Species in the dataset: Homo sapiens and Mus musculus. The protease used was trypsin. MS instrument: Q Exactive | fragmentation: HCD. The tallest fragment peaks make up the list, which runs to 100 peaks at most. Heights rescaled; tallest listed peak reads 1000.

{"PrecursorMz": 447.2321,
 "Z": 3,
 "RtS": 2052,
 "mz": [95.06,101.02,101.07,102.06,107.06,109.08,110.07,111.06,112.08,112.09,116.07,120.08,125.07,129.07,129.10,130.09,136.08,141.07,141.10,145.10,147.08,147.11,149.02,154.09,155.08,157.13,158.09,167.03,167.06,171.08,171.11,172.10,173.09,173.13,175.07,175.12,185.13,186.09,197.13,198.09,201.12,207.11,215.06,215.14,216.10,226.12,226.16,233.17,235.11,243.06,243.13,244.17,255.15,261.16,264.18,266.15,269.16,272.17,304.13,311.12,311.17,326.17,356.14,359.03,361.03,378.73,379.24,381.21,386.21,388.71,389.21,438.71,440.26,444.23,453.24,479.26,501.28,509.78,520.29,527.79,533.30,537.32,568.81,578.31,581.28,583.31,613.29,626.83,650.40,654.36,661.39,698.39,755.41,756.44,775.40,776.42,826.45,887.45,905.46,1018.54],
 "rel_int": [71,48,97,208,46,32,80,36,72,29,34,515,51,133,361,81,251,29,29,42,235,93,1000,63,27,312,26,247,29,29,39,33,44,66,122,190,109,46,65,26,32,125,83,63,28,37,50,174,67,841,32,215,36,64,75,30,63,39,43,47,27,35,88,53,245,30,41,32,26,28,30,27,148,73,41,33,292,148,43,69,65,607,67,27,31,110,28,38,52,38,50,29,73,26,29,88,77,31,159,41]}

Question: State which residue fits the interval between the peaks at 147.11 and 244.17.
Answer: A residue mass of 97.05, that of proline (P), matches the observed gap of 97.06.

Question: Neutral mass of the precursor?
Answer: (m/z − 1.00728) × 3 = 1338.674 Da.

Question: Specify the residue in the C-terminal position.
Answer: K, that is, lysine.

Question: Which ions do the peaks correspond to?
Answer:
- immonium E, 102.06
- immonium F, 120.08
- y1-H2O, 129.10
- y1-NH3, 130.09
- a2, 147.08
- y1, 147.11
- b2, 175.07
- y2-H2O, 226.16
- y2, 244.17
- b3-H2O, 304.13
- y7++, 388.71
- y10+++, 389.21
- b8-H2O++, 438.71
- y8-H2O++, 444.23
- y8++, 453.24
- y9++, 509.78
- y5, 533.30
- y10++, 583.31
- y11++, 626.83
- y6, 661.39
- y7, 776.42
- y8-H2O, 887.45
- y8, 905.46
- y9, 1018.54

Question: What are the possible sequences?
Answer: SSFLEDKSTTPK
Estimated probability: 0.99
Also possible: none in contention